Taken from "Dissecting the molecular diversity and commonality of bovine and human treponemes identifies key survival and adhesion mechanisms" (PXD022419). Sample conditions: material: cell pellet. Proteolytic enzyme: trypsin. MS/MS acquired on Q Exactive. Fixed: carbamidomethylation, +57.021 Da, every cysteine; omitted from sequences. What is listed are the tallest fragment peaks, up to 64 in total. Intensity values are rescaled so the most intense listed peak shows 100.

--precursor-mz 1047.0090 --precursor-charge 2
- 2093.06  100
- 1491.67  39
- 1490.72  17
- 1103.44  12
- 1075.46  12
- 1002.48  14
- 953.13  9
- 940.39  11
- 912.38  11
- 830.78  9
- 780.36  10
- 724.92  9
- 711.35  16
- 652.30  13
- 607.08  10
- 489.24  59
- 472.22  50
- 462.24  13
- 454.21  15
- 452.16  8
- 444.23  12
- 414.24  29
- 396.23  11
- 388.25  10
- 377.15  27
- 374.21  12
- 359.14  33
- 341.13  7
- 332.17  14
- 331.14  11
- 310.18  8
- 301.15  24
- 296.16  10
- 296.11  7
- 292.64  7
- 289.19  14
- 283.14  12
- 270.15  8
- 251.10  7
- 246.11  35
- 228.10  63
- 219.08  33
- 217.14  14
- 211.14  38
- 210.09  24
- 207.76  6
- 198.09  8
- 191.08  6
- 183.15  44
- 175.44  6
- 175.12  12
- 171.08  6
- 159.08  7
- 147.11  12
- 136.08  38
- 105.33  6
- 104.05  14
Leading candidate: GTSMIIPLYDYQCYVAAK, 0.99
Mods: only the fixed ones
Calculated monoisotopic mass: 2092.0009 Da
Precursor error: +1.2 ppm
Explained intensity: 43%
Backbone bonds with an ion: 9 of 17
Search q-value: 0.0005
Source protein: Cell shape-determining protein MreC (mreC, A0A0B7GW27)
Position in protein: 171-188
Order not fixed by the main ion series: G1-T2, P7-D10, Y11-Q12, C13-Y14
Labelled peaks: 104.05 is immonium M; 136.08 is immonium Y; 147.11 is y1; 159.08 is b2; 228.10 is b3-H2O; 246.11 is b3; 289.19 is y3; 332.17 is internal SMI; 359.14 is b4-H2O; 374.21 is internal PLY; 377.15 is b4; 388.25 is y4; 472.22 is b5-H2O; 489.24 is internal PLYD; 652.30 is internal PLYDY; 711.35 is y6; 780.36 is internal PLYDYQ; 1002.48 is y8; 1490.72 is y12